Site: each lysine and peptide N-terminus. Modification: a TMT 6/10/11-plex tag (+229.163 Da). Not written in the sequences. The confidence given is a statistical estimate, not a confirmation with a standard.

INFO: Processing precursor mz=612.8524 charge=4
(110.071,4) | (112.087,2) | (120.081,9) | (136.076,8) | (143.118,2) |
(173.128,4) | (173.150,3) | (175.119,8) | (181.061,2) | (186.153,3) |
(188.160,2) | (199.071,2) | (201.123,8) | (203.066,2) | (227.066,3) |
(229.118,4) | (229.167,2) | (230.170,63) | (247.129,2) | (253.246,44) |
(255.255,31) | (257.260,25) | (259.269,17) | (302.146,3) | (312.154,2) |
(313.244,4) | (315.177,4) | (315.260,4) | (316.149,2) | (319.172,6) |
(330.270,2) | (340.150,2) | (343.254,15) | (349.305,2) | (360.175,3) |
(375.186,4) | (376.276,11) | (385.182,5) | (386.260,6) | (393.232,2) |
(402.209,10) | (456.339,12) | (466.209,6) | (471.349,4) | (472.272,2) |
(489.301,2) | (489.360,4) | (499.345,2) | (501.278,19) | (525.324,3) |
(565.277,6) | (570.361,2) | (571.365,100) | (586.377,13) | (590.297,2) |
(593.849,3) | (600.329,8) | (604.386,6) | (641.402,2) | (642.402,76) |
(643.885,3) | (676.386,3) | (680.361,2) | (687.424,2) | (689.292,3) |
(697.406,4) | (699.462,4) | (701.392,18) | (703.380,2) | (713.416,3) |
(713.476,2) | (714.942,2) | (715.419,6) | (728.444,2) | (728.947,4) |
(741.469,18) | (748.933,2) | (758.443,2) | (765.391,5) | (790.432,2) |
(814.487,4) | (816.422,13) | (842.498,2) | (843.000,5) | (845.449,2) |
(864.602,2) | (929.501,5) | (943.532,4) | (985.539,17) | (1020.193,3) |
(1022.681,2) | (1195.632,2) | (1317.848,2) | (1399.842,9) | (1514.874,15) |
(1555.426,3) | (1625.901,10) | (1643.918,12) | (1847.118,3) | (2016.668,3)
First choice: LLDAVEDLKLDSLVM(ox)GSR (confidence 0.99)
Modified residues: oxidation on M15
Theoretical neutral mass: 2447.3711 Da
Bonds covered: 12 of 17
Neutral mass: 2447.380 Da
Ions assigned: 175.119 y1; 319.172 y3; 466.209 y4; 565.277 y5; 765.391 y7; 343.254 b1; 456.339 b2; 571.365 b3; 642.402 b4; 741.469 b5; 985.539 b7; 728.444 b9²⁺; 842.498 b11²⁺; 302.146 y3-NH3; 402.209 y4-CH4SO; 501.278 y5-CH4SO; 701.392 y7-CH4SO; 816.422 y8-CH4SO; 929.501 y9-CH4SO; 1399.842 y11-CH4SO; 1514.874 y12-CH4SO; 1643.918 y13-CH4SO; 845.449 y13-H2O²⁺; 315.260 a1; 713.476 a5; 316.149 internal-LDS; 586.377 internal-DLK; 699.462 internal-DLKL; 715.419 internal-EDLK; 112.087 immonium R-NH3; 230.170 cleaved tag

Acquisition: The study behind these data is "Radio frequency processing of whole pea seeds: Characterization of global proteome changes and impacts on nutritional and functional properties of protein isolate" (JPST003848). The sample comes from Lathyrus oleraceus subsp. oleraceus. The sample was digested using trypsin. The instrument used was Q Exactive.